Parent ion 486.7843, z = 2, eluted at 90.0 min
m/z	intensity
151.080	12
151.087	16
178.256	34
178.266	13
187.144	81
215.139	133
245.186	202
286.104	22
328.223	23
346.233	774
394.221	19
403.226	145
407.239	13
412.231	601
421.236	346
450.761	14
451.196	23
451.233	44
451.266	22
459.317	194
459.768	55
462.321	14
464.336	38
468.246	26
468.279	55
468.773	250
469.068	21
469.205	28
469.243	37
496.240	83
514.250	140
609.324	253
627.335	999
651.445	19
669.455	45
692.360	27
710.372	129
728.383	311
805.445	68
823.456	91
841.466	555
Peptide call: ESSPILTLL
P(correct): 0.99
Also possible: -
Calculated mass: 971.5539 Da
Precursor error: +0.1 ppm
Matched intensity: 68%
Bond coverage: 5 of 8
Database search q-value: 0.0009
Source protein: Selenoprotein N (SELENON, Q9NZV5)
Location: 474-482
Neutral mass: 971.554 Da
Marked peaks:
- 187.144: LT-CO internal
- 215.139: LT internal
- 245.186: y2
- 286.104: b3-H2O
- 328.223: y3-H2O
- 346.233: y3
- 459.317: y4
- 496.240: b5-H2O
- 514.250: b5
- 609.324: b6-H2O
- 627.335: b6
- 651.445: y6-H2O
- 669.455: y6
- 710.372: b7-H2O
- 728.383: b7
- 823.456: b8-H2O
- 841.466: b8

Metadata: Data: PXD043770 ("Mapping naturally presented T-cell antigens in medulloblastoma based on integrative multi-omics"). This one is from Homo sapiens. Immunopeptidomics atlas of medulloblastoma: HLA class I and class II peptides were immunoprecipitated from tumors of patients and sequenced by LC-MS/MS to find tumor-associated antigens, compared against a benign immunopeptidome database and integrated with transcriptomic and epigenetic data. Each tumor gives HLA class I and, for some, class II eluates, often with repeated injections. Recorded for this sample: material: brain tumor tissue; clinical group: medulloblastoma; extract: HLA class I immunoprecipitation (W6/32). The workflow contained no protease digestion step. The peptide ions were fragmented by CID; the mass spectrometer was Orbitrap Fusion Lumos.